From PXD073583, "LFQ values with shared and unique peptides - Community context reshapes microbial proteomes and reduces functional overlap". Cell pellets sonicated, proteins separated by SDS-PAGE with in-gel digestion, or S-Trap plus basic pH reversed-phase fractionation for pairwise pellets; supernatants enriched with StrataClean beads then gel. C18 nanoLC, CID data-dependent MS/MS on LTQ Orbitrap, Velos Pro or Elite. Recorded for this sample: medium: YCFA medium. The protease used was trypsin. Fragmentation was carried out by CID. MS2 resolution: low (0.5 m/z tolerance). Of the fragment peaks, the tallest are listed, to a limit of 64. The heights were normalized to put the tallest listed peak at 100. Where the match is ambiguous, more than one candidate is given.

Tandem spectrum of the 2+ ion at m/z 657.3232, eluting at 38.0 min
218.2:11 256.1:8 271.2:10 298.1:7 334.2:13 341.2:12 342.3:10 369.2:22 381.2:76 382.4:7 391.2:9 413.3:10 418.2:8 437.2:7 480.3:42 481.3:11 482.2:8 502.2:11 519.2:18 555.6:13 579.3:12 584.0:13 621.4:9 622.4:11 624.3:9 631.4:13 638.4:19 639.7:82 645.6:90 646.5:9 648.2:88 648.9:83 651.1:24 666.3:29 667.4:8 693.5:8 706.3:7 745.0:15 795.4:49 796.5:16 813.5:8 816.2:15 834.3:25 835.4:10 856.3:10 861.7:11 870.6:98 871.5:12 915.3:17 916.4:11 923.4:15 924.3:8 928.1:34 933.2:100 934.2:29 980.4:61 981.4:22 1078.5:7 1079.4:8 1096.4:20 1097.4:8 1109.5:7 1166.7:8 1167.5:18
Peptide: FGEGQESVVYAK
Confidence: 99%
Chemical formula: C59H88N14O20 | Calculated monoisotopic mass: 1312.6299 Da | Explained intensity: 39% | Cleavages seen: 11 of 11 | Taxon: Butyrivibrio fibrisolvens | Observed mass: 1312.632 Da | Order not shown by the fragments: none
Peak labels: 218.2 [y2]; 334.2 [b3]; 381.2 [y3]; 382.4 [y3 isotope]; 391.2 [b4]; 480.3 [y4]; 481.3 [y4 isotope]; 502.2 [b5-17]; 519.2 [b5]; 579.3 [y5]; 584.0 [y11^2+]; 666.3 [y6]; 667.4 [y6 isotope]; 795.4 [y7]; 796.5 [y7 isotope]; 816.2 [b8-18]; 834.3 [b8]; 835.4 [b8 isotope]; 915.3 [b9-18]; 923.4 [y8]; 924.3 [y8 isotope]; 980.4 [y9]; 981.4 [y9 isotope]; 1078.5 [b10-18]; 1079.4 [b10-17]; 1096.4 [b10]; 1097.4 [b10 isotope]; 1109.5 [y10]; 1167.5 [b11]